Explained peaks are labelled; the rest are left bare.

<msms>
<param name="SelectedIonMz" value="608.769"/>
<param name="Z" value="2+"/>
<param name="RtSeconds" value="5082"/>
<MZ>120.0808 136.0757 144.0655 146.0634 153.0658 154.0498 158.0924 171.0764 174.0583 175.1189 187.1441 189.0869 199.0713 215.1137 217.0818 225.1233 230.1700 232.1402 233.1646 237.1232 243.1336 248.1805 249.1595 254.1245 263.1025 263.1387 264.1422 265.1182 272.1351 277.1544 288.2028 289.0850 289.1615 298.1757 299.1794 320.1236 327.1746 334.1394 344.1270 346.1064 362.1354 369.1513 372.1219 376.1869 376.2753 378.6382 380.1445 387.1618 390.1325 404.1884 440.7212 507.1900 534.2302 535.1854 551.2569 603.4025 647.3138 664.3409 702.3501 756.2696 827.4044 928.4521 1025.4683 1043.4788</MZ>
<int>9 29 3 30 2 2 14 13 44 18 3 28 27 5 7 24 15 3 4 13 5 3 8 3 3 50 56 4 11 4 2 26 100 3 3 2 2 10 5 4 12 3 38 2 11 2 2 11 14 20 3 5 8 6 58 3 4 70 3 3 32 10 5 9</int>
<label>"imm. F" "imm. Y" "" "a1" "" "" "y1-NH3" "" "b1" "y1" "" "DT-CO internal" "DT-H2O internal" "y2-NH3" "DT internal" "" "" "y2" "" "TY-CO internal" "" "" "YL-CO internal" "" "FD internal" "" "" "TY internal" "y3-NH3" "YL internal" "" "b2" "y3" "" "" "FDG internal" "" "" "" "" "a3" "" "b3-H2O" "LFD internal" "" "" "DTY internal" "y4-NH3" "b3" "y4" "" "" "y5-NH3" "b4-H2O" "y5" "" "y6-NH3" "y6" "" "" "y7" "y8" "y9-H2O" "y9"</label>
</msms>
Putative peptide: [Acetyl]-MDTYLFDGGR, probability 99%
Chemical formula: C53H77N13O18S
Theoretical neutral mass: 1215.5230 Da
Explained intensity: 74%
Bond coverage: 9 of 9
Organism: Drosophila melanogaster

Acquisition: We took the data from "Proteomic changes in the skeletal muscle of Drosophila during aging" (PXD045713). The sample was taken from Drosophila melanogaster. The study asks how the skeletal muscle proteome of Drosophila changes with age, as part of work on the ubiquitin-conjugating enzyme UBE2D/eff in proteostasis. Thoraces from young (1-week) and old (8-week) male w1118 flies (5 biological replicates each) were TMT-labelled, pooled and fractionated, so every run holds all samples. Sample details: run type: fraction series; strain: w1118; material: thorax (skeletal muscle), male; mixed conditions: age 1 week and 8 weeks; fraction: 8. The digestion used trypsin. Fragmentation: HCD; instrument: Orbitrap Fusion.